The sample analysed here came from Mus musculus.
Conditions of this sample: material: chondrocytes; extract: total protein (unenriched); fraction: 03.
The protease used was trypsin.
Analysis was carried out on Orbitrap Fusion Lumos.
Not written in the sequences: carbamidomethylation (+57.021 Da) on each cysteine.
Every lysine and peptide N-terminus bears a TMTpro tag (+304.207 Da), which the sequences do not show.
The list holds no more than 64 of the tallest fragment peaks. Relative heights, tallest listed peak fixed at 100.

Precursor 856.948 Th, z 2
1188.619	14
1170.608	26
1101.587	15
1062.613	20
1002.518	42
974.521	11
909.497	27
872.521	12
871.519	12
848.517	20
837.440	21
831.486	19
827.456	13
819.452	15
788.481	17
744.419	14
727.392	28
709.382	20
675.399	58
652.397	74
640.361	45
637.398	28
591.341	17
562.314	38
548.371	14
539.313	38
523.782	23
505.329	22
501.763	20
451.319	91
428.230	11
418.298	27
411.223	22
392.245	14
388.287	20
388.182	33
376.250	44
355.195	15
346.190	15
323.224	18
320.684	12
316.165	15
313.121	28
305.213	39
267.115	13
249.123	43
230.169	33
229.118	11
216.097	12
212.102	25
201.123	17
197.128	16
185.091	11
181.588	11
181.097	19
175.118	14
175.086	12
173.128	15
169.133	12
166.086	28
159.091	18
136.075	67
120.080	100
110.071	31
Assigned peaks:
mz,ion
166.086,y1 +F
313.121,y2 +M[+15.9949]
376.250,b1 +A
539.313,b2 +Y
640.361,b3 +T
727.392,b4 +S
1002.518,b6 +QF
1101.587,b7 +V
1188.619,b8 +S
249.123,y2-CH4SO
709.382,b4-H2O
837.440,b5-H2O
1170.608,b8-H2O
974.521,a6
120.080,imm. F
136.075,imm. Y
305.213,cleaved tag
Sequence: AYTSQFVSLVM[+15.9949]F 99%
Taxon: Mus musculus; Observed mass: 1711.881 Da; Cleavage: one end was not made by the enzyme; Order not shown by the fragments: Q5-F6, L9-V10